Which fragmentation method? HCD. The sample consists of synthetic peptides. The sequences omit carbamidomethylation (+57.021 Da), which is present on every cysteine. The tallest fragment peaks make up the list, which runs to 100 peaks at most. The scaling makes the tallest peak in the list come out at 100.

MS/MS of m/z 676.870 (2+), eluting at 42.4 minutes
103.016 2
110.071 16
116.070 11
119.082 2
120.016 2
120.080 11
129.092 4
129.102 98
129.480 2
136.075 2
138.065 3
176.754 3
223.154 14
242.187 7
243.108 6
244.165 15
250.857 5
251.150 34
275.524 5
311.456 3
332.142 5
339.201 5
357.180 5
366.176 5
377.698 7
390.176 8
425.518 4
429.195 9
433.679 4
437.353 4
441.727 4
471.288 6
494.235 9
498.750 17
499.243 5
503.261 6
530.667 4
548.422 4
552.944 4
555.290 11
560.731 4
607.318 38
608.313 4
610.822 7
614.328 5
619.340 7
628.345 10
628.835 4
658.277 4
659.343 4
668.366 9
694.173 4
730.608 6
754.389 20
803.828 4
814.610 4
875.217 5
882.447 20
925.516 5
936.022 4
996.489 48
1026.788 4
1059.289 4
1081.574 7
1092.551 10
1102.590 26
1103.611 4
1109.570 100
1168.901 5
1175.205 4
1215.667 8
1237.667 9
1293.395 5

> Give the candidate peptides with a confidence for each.
HLDQIFQNLKP
Estimated probability: 99%

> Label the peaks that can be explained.
116.070  y1
244.165  y2
471.288  y4
1102.590  y9
1215.667  y10
251.150  b2
366.176  b3
494.235  b4
607.318  b5
754.389  b6
377.698  b6^2
882.447  b7
441.727  b7^2
996.489  b8
498.750  b8^2
1109.570  b9
555.290  b9^2
1237.667  b10
619.340  b10^2
1092.551  b9-NH3
610.822  b10-NH3^2
223.154  a2
1081.574  a9
242.187  internal LK
243.108  internal QN
390.176  internal FQN
503.261  internal IFQN
110.071  immonium H
120.080  immonium F

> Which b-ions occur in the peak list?
b2, b3, b4, b5, b6, b7, b8, b9 and b10.